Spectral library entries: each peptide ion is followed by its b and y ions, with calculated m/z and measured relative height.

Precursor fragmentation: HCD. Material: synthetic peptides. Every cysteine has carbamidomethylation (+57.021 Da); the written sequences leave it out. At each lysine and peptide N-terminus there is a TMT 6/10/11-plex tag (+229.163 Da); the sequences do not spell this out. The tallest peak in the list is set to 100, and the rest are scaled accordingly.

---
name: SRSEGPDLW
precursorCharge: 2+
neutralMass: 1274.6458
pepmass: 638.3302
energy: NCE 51
Mz: [205.097, 317.202, 318.181, 345.193, 373.703, 422.230, 473.303, 479.743, 560.335, 689.378, 746.399, 803.357, 958.479]
I: [98, 65, 13, 100, 39, 54, 33, 67, 15, 35, 26, 26, 24]
annotation: ["y1", "b1", "y2", "b4^2+", "b5^2+", "b6^2+", "b2", "b7^2+", "b3", "b4", "b5", "y7", "b7"]

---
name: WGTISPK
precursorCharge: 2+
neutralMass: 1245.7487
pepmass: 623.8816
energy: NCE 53
Mz: [376.276, 416.250, 473.271, 473.328, 560.361, 574.319, 673.445, 687.403, 774.435, 831.514]
I: [100, 67, 73, 99, 24, 79, 2, 10, 4, 2]
annotation: ["y1", "b1", "b2", "y2", "y3", "b3", "y4", "b4", "b5", "y6"]

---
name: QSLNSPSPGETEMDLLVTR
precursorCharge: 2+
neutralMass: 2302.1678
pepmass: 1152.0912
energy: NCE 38
Mz: [175.119, 276.167, 358.229, 375.235, 445.261, 488.319, 558.345, 601.403, 672.388, 716.430, 759.420, 847.471, 856.473, 943.505, 1077.561, 1263.625, 1360.678, 1544.762, 1631.795, 1702.779]
I: [20, 6, 50, 7, 49, 9, 29, 100, 70, 13, 46, 14, 3, 33, 15, 5, 17, 20, 5, 5]
annotation: ["y1", "y2", "b1", "y3", "b2", "y4", "b3", "y5", "b4", "y6", "b5", "y7", "b6", "b7", "y9", "y11", "y12", "y14", "y15", "b14"]

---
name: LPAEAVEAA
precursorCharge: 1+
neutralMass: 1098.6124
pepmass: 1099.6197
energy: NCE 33
Mz: [343.254, 440.307, 511.344, 640.387, 711.424, 757.373, 810.492, 939.535, 1010.572]
I: [100, 6, 15, 42, 48, 12, 30, 29, 12]
annotation: ["b1", "b2", "b3", "b4", "b5", "y8", "b6", "b7", "b8"]

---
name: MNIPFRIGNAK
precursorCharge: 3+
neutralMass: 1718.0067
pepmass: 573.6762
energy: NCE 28
Mz: [361.211, 376.276, 447.313, 475.254, 494.784, 561.356, 566.345, 588.338, 618.377, 622.887, 679.909, 731.461]
I: [20, 40, 20, 20, 80, 20, 60, 100, 40, 20, 40, 40]
annotation: ["b1", "y1", "y2", "b2", "b6^2+", "y3", "y8^2+", "b3", "y4", "y9^2+", "y10^2+", "y5"]

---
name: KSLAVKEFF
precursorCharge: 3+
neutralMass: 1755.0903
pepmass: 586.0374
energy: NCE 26
Mz: [166.086, 294.218, 337.734, 394.276, 429.794, 479.328, 657.957, 722.479, 796.013, 898.524, 969.561, 1082.645, 1169.677]
I: [4, 32, 21, 100, 89, 50, 39, 18, 14, 36, 43, 7, 11]
annotation: ["y1", "b1^2+", "b2^2+", "b3^2+", "b4^2+", "b5^2+", "b6^2+", "b7^2+", "b8^2+", "y5", "y6", "y7", "y8"]

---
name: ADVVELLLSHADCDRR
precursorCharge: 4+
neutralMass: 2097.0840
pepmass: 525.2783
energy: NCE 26
Mz: [166.114, 175.119, 303.642, 310.472, 331.220, 339.482, 377.177, 396.674, 414.872, 416.234, 452.566, 465.204, 495.581, 508.720, 515.303, 528.603, 565.262, 606.278, 614.371, 621.804, 678.346, 742.867, 746.914, 792.402, 856.498, 884.443, 969.582]
I: [7, 2, 6, 2, 7, 3, 8, 4, 10, 10, 13, 14, 6, 57, 66, 3, 100, 3, 36, 81, 54, 62, 5, 3, 30, 5, 8]
annotation: ["y2^2+", "y1", "y4^2+", "y7^3+", "y2", "y8^3+", "y9^3+", "y6^2+", "y10^3+", "b2", "y11^3+", "y7^2+", "y12^3+", "y8^2+", "b3", "y13^3+", "y9^2+", "y4", "b4", "y10^2+", "y11^2+", "y12^2+", "b12^2+", "y13^2+", "b6", "b14^2+", "b7"]

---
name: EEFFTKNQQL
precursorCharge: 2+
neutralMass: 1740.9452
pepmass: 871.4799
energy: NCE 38
Mz: [132.102, 260.160, 359.213, 488.255, 620.853, 635.324, 677.874, 741.903, 782.392, 805.933, 859.520, 883.440, 960.568, 1107.636, 1254.704, 1354.741, 1383.747, 1482.799]
I: [2, 3, 100, 91, 28, 57, 47, 52, 45, 35, 23, 28, 26, 16, 16, 4, 11, 3]
annotation: ["y1", "y2", "b1", "b2", "b6^2+", "b3", "b7^2+", "b8^2+", "b4", "b9^2+", "y5", "b5", "y6", "y7", "y8", "b7", "y9", "b8"]

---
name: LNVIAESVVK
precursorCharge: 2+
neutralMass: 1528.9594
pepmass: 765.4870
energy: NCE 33
Mz: [343.254, 376.276, 457.297, 475.344, 556.366, 574.413, 661.445, 669.450, 740.487, 790.487, 861.524, 869.529, 956.561, 974.608, 1055.630, 1073.677, 1154.698, 1187.720]
I: [59, 86, 67, 54, 92, 22, 58, 80, 42, 39, 100, 47, 36, 67, 28, 23, 33, 52]
annotation: ["b1", "y1", "b2", "y2", "b3", "y3", "y4", "b4", "b5", "y5", "y6", "b6", "b7", "y7", "b8", "y8", "b9", "y9"]

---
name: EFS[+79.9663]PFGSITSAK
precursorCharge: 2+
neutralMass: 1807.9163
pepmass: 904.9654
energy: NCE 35
Mz: [359.213, 376.276, 447.313, 506.281, 534.345, 568.829, 635.393, 748.477, 835.509, 892.530, 1039.599, 1136.651]
I: [100, 98, 30, 41, 44, 3, 60, 19, 18, 39, 12, 86]
annotation: ["b1", "y1", "y2", "b2", "y3", "y9^2+", "y4", "y5", "y6", "y7", "y8", "y9"]

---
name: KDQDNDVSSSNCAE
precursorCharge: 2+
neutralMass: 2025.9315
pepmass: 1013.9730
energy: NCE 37
Mz: [148.060, 219.098, 379.128, 587.428, 637.343, 680.859, 702.455, 724.375, 767.891, 824.913, 830.514, 904.928, 940.446, 945.541, 1059.583, 1174.610, 1273.679, 1360.711, 1447.743]
I: [11, 7, 21, 36, 79, 75, 75, 32, 21, 64, 7, 21, 14, 57, 18, 100, 29, 14, 7]
annotation: ["y1", "y2", "y3", "b1", "b7^2+", "b8^2+", "b2", "b9^2+", "b10^2+", "b11^2+", "b3", "b12^2+", "b13^2+", "b4", "b5", "b6", "b7", "b8", "b9"]

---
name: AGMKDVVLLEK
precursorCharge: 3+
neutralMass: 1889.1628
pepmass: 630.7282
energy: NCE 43
Mz: [301.207, 358.229, 376.276, 423.767, 481.281, 489.269, 505.318, 530.815, 580.349, 618.402, 636.891, 693.433, 701.458, 731.486, 757.954, 766.978, 795.489, 830.555, 929.623, 961.554, 1044.650, 1060.623, 1159.691, 1272.775]
I: [10, 7, 27, 3, 100, 6, 19, 32, 28, 16, 13, 4, 2, 16, 2, 1, 2, 7, 5, 6, 2, 3, 3, 1]
annotation: ["b1", "b2", "y1", "b4^2+", "b5^2+", "b3", "y2", "b6^2+", "b7^2+", "y3", "b8^2+", "b9^2+", "y8^2+", "y4", "b10^2+", "y9^2+", "y10^2+", "y5", "y6", "b5", "y7", "b6", "b7", "b8"]